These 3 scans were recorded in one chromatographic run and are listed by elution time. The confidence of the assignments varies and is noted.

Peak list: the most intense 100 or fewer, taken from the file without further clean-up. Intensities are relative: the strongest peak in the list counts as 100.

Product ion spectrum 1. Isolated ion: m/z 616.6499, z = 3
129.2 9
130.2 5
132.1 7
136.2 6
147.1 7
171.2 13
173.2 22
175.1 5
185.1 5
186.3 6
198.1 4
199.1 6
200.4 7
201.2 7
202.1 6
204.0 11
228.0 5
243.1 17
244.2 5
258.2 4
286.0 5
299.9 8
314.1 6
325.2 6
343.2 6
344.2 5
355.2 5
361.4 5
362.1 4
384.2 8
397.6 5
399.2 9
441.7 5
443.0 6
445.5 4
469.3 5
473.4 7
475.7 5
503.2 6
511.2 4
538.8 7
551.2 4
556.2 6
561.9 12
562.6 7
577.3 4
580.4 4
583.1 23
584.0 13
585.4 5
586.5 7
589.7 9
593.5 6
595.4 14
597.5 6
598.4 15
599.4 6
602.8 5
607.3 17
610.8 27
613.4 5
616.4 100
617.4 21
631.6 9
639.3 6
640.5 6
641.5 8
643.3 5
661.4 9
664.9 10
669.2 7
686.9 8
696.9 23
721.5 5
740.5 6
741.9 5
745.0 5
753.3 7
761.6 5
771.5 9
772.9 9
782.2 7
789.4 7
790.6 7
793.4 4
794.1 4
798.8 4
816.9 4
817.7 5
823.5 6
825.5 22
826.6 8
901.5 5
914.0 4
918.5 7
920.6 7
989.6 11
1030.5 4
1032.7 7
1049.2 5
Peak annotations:
mz,ion
147.1,y1 +K
204.0,y2 +G
469.3,y4 +HK
598.4,y5 +E
640.5,y11(2+)
696.9,y12(2+) +I
782.2,y14(2+) +GI
825.5,y15(2+) +S
583.1,y16(3+) +P
199.1,b2 +TP
286.0,b3 +S
343.2,b4 +G
740.5,b8
171.2,a2
258.2,a3
610.8,precursor-18(3+)
136.2,immonium Y
599.4,y5+i
Assignment: TPSGIIGNVM[+15.9949]TYEHKGK (almost certain, 99%)

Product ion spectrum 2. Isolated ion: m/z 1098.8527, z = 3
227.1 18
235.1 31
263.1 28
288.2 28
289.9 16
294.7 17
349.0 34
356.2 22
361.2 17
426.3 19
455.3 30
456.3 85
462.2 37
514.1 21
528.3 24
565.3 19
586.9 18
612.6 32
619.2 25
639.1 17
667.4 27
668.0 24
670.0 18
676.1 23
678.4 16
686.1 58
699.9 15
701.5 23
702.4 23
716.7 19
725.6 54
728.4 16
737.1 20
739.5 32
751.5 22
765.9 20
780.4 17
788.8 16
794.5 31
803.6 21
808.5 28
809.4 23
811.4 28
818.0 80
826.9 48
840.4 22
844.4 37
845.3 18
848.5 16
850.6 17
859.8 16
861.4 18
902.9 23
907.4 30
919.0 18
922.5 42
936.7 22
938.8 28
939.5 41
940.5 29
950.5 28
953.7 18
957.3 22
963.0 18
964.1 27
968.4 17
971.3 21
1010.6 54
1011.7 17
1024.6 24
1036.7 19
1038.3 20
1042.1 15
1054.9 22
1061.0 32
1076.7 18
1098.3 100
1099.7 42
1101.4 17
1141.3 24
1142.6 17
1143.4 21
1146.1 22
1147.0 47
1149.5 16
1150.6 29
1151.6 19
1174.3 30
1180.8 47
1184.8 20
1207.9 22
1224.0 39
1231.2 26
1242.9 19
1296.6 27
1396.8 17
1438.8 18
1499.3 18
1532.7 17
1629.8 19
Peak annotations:
mz,ion
288.2,y2 +LR
456.3,y4 +PA
667.4,y6 +PN
811.4,y8 +SG
939.5,y9 +Q
1010.6,y10 +A
1180.8,y22(2+)
907.4,y25(3+) +QVM
263.1,b2 +VY
803.6,b7
1142.6,b10 +MAH
1143.4,b20(2+)
1242.9,b22(2+) +AQ
235.1,a2
940.5,y9+i
1011.7,y10+i
Assignment: VYGQQQVMAHQM[+15.9949]SISMAQSYAQSGPNPALR (about even, 50%); or VYGQQQVMAHQMSISM[+15.9949]AQSYAQSGPNPALR (less likely, 30%); or VYGQQQVM[+15.9949]AHQMSISMAQSYAQSGPNPALR (less likely, 10%)
From protein: DUF305 domain-containing protein (BK022_10350, A0A1S1P4X6)

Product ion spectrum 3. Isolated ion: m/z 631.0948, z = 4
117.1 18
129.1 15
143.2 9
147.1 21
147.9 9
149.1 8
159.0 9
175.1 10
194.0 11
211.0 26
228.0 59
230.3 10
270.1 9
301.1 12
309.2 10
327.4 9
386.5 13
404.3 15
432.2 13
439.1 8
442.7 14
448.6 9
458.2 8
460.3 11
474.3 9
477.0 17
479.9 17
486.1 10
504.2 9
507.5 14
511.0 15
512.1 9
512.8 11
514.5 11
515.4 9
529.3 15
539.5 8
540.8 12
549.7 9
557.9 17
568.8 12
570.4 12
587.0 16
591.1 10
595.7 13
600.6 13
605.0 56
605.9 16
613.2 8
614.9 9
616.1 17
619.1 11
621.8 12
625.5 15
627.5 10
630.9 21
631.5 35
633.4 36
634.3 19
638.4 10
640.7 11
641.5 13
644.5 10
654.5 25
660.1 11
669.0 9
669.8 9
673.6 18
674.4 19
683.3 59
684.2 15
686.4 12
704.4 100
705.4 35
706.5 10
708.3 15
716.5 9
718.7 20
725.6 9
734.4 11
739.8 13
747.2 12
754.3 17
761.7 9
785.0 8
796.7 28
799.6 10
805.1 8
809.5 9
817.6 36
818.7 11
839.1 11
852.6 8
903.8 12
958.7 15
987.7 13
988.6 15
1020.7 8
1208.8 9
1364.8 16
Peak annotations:
mz,ion
147.1,y1 +K
404.3,y3 +WA
633.4,y5 +TQ
704.4,y6 +A
817.6,y7 +I
987.7,y9 +GL
228.0,b2 +VQ
718.7,b15(2+)
796.7,b17(2+) +VG
686.4,y6-18
159.0,immonium W
634.3,y5+i
705.4,y6+i
818.7,y7+i
Assignment: VQPGDTILFHAAAGGVGLIATQWAK (highly likely, 90%)

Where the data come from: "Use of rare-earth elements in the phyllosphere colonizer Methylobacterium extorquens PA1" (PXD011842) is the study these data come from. Sample origin: Methylorubrum extorquens PA1. The study examines how rare-earth elements such as La3+ regulate methanol dehydrogenases and other proteins in the phyllosphere bacterium Methylobacterium extorquens PA1. Proteomes of bacteria recovered from Arabidopsis thaliana leaves (in planta) were compared with those of bacteria grown on plates, and La3+-regulated proteins were identified in defined media. The sample: strain: PA1; material: bacterial cells; setting: in planta (Arabidopsis thaliana phyllosphere). The protease used was trypsin. Acquisition: HCD on Orbitrap Fusion. Fragment masses are of low resolution, good to about 0.5 m/z.